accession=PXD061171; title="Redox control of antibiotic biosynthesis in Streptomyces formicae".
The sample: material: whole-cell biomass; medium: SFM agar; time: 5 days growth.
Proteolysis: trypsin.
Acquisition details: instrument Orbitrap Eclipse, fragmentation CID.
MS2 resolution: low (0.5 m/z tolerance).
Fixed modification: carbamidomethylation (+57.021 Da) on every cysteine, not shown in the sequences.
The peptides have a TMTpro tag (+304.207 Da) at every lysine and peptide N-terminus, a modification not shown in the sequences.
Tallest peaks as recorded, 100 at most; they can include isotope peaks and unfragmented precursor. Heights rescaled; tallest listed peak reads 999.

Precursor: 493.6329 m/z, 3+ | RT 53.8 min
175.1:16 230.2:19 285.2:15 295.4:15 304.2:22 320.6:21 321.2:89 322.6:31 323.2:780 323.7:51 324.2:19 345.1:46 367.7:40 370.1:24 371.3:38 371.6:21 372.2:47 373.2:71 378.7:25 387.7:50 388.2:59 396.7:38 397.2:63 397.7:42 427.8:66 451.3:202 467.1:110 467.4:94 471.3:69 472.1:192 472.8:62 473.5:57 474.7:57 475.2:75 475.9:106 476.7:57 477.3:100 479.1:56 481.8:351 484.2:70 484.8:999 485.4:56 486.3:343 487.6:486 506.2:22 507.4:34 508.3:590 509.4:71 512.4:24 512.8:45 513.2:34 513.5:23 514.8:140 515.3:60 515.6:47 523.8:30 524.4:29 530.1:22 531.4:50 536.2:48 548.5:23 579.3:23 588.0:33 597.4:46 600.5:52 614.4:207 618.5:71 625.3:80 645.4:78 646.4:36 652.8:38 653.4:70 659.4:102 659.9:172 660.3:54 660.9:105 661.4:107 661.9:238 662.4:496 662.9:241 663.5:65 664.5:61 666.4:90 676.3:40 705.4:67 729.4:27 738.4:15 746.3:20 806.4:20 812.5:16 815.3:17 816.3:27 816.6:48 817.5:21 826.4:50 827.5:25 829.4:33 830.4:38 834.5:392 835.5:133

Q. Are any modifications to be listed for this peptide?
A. The answer is no.

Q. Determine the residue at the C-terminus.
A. K = lysine.

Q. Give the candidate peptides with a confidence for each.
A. LLSSEHGK (99%)

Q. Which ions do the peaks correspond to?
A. 323.2 [y3(2+)], 508.3 [y2], 487.6 [precursor-H2O(3+)], 834.5 [b5], 486.3 [b6(2+)], 451.3 [y1], 514.8 [b7(2+)], 835.5 [b5 M+1], 477.3 [b6-H2O(2+)], 645.4 [y3], 618.5 [b3], 509.4 [y2 M+1], 705.4 [b4], 646.4 [y3 M+1]

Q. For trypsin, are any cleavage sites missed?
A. It has none.